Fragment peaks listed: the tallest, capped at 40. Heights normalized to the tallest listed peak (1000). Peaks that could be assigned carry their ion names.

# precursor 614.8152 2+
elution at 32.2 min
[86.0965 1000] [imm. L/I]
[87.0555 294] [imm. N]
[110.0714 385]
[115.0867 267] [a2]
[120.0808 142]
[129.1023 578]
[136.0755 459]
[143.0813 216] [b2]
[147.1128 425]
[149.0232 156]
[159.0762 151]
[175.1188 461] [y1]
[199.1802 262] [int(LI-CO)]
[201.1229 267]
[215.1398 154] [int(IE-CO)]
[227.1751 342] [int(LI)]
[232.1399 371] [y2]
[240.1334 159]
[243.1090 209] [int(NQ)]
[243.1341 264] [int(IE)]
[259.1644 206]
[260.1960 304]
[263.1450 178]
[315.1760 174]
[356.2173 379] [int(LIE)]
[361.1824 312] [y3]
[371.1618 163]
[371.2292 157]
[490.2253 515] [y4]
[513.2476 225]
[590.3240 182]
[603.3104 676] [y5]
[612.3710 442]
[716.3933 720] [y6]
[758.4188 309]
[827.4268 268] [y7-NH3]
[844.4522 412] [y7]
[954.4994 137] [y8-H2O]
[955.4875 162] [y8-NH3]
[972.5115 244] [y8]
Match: AANQQLIEEGR (prob. 0.99)
Modifications: none
Matched intensity: 60%
Backbone bonds with an ion: 9 of 10
Organism: Schistosoma mansoni
Observed mass: 1227.616 Da

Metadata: The material is from Schistosoma mansoni. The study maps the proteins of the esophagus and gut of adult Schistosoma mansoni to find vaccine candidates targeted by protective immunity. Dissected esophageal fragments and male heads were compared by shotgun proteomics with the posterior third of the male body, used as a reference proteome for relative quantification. Sample conditions: material: male posterior third (back end); time: adult, 45 days after mouse infection; sex: male. Protein digestion was performed with trypsin.